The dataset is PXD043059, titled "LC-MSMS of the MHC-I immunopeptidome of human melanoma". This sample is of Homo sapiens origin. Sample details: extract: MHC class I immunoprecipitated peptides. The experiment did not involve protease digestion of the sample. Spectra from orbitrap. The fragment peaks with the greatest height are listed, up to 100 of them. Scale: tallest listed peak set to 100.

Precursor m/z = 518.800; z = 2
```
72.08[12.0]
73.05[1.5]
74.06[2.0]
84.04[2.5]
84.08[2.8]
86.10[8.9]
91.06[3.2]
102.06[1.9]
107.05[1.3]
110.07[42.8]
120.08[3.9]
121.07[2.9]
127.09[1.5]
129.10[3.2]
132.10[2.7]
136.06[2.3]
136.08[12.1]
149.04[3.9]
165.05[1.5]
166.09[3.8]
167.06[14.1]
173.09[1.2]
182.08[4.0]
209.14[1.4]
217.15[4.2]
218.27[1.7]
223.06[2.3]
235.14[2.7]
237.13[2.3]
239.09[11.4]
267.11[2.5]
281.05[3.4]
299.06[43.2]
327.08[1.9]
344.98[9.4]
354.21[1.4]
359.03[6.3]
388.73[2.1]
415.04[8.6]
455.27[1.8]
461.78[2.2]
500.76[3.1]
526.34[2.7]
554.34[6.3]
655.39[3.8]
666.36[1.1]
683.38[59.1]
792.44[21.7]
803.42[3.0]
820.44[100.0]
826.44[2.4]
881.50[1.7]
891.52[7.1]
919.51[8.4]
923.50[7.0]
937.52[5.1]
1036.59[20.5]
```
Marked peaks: 217.15 is y2; 354.21 is y3; 455.27 is b4; 554.34 is b5; 683.38 is b6; 820.44 is b7; 919.51 is b8; 666.36 is b6-NH3; 803.42 is b7-NH3; 526.34 is a5; 655.39 is a6; 792.44 is a7; 891.52 is a8; 1036.59 is prec; 209.14 is internal-HV-CO; 237.13 is internal-HV; 267.11 is internal-EH; 72.08 is immonium V; 84.04 is immonium E-H2O; 86.10 is immonium L/I; 102.06 is immonium E; 110.07 is immonium H
Sequences that fit:
* RQIGVEHVV: 0.99
Mods: none; Matched intensity: 63%; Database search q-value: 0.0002; Measured neutral mass: 1035.585 Da; Order taken from the database: R1-G4